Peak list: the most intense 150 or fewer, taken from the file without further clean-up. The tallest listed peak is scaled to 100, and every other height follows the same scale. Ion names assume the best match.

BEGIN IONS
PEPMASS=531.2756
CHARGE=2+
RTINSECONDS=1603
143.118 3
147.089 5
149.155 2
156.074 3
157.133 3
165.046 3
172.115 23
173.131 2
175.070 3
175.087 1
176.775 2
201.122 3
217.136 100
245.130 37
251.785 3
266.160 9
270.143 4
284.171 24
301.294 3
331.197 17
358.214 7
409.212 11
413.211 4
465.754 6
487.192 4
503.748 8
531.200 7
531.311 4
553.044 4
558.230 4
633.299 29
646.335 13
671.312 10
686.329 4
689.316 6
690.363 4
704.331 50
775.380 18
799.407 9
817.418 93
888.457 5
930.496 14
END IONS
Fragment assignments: 217.136 a2; 817.418 y7; 704.331 y6; 245.130 b2; 633.299 y5; 284.171 y2; 930.496 y8; 409.212 y7++; 266.160 y2-H2O; 799.407 y7-H2O; 358.214 b3; 465.754 y8++; 487.192 int GYEH; 413.211 y3
Call: MILAGYEHK
Estimated confidence: high, 99%
Explained intensity: 71% | Precursor neutral mass: 1060.537 Da | Residues the ladder does not order: G5-Y6, H8-K9

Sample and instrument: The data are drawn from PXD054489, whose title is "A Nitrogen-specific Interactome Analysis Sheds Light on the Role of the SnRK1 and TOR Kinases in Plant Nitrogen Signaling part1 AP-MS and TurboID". The origin of the sample is Arabidopsis thaliana. Sample conditions: strain: PSB-D cell culture; material: cell suspension culture cells. Protease: trypsin. Instrument = Q Exactive.